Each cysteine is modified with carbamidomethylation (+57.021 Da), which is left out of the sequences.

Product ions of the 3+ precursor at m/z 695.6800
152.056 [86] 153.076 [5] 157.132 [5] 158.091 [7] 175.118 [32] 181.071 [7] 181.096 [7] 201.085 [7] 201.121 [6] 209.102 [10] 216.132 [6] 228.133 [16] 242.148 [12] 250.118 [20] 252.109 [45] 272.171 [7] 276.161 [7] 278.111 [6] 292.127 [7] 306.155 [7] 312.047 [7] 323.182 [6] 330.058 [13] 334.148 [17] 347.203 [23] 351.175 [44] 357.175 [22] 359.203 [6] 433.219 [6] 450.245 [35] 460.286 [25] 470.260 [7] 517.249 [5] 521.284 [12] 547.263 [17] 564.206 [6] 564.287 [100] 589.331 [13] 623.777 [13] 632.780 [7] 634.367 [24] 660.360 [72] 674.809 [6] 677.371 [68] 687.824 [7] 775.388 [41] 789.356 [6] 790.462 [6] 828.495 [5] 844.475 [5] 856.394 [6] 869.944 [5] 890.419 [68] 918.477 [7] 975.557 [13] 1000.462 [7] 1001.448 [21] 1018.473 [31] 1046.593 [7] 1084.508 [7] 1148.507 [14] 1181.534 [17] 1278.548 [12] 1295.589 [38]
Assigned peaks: 175.118 is y1 | 347.203 is y3 | 460.286 is y4 | 589.331 is y5 | 660.360 is y6 | 775.388 is y7 | 890.419 is y8 | 1018.473 is y9 | 1181.534 is y10 | 1295.589 is y11 | 181.071 is b1 | 252.109 is b2 | 351.175 is b3 | 450.245 is b4 | 564.287 is b5 | 677.371 is b6 | 790.462 is b7 | 158.091 is y1-NH3 | 1000.462 is y9-H2O | 1001.448 is y9-NH3 | 1278.548 is y11-NH3 | 547.263 is b5-NH3 | 153.076 is a1 | 323.182 is a3 | 201.085 is internal AE | 228.133 is internal NL | 250.118 is internal NY-CO | 278.111 is internal NY | 292.127 is internal YQ
Assignment: [Carbamyl]-HAVVNLINYQDDAELATR (confidence 90%)
Mass error: -5.0 ppm | Explained intensity: 67% | Residues the ladder does not order: A16-T17

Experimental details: The sample material stems from Homo sapiens. Experimental condition: material: lung tissue; clinical group: lung squamous cell carcinoma tumor; method: label-free LC-MS/MS, Q Exactive, basic reversed-phase fractionation; fraction: bRPLC fraction 05. Proteolysis was carried out with trypsin. The peptide ions were fragmented by HCD.